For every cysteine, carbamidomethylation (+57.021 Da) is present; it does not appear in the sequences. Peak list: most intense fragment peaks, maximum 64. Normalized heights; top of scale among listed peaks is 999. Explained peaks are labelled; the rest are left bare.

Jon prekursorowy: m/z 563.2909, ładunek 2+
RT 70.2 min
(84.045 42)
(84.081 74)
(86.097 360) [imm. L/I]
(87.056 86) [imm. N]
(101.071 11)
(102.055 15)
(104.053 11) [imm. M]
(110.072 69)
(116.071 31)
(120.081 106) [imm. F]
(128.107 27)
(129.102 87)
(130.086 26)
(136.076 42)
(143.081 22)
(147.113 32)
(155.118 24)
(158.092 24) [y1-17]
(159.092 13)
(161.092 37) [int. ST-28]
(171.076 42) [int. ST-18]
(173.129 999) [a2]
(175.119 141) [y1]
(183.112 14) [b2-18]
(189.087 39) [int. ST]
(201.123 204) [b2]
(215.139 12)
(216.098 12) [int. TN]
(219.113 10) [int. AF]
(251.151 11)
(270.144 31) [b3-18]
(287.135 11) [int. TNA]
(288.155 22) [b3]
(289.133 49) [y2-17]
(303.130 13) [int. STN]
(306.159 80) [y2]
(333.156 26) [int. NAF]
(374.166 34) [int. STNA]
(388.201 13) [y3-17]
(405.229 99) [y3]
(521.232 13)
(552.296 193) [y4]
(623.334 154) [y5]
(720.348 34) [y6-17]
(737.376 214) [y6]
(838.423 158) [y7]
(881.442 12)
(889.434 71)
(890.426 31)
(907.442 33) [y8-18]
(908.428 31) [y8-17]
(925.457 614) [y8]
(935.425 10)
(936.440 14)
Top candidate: SLSTNAFVMR
Probability correct: 0.99
PTMs: none
Chemical formula: C48H80N14O15S
Matched intensity: 85%
Cleavages seen: 8 of 9
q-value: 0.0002
Observed mass: 1124.567 Da

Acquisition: Biological source: Mytilus edulis. The sample: material: digestive gland mitochondria; extract: phosphoprotein enrichment; treatment: normoxic control. Digestion protease: trypsin. Instrument = Q Exactive.